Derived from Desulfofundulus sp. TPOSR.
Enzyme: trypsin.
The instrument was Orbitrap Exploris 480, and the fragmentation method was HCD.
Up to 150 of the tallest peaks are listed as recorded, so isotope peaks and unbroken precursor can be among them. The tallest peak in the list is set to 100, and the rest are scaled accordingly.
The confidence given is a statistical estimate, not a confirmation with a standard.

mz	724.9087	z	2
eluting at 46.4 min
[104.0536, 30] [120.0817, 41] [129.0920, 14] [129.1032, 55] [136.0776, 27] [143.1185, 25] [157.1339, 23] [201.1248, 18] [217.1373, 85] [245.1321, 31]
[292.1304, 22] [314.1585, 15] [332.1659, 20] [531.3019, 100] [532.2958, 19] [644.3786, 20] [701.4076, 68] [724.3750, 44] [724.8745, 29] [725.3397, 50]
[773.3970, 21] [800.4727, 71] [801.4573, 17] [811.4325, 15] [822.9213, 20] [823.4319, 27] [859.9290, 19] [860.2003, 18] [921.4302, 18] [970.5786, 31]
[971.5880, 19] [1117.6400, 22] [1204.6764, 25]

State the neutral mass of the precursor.
In daltons, 1447.803, from (m/z − 1.00728) × 2.

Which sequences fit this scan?
1. MLSFGIVGLPMVGK (very strong, 99%)

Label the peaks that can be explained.
531.3019 y_5, 644.3786 y_6, 701.4076 y_7, 800.4727 y_8, 970.5786 y_10, 1117.6400 y_11, 1204.6764 y_12, 245.1321 b_2, 332.1659 b_3, 129.1032 y_1-H2O, 314.1585 b_3-H2O, 217.1373 a_2, 201.1248 internal LS, 292.1304 internal SFG, 104.0536 immonium M, 120.0817 immonium F, 971.5880 y_10 iso1

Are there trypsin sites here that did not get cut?
No.

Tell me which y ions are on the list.
y5, y6, y7, y8, y10, y11 and y12.